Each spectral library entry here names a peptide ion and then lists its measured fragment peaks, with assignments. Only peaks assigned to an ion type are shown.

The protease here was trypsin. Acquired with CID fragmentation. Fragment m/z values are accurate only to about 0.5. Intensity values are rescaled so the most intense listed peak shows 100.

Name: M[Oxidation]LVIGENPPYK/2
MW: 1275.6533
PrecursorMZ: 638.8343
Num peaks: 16
261.01 27 b2
332.19 11 a3
360.06 100 b3
361.04 20 b3 isotope
445.19 12 a4
473.14 31 b4
504.15 34 y4
618.13 17 y5
629.36 42 precursor-H2O²⁺
773.05 23 b7
804.09 78 y7
805.07 34 y7 isotope
917.21 92 y8
918.16 55 y8 isotope
1016.17 24 y9
1017.15 15 y9 isotope
How sure: almost certain

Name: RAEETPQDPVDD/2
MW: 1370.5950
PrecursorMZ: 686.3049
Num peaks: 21
248.94 9 y2
445.00 72 y4
446.01 16 y4 isotope
486.02 17 b4
560.08 25 y5
561.09 9 y5 isotope
562.22 21 b10²⁺
587.05 100 b5
588.07 39 b5 isotope
619.76 43 b11²⁺
667.09 11 b6-NH3
676.94 31 precursor-H2O²⁺
785.06 67 y7
786.15 28 y7 isotope
812.10 24 b7
813.13 14 b7 isotope
886.05 9 y8
927.07 75 b8
928.05 45 b8 isotope
1123.25 17 b10
1124.13 11 b10 isotope
How sure: almost certain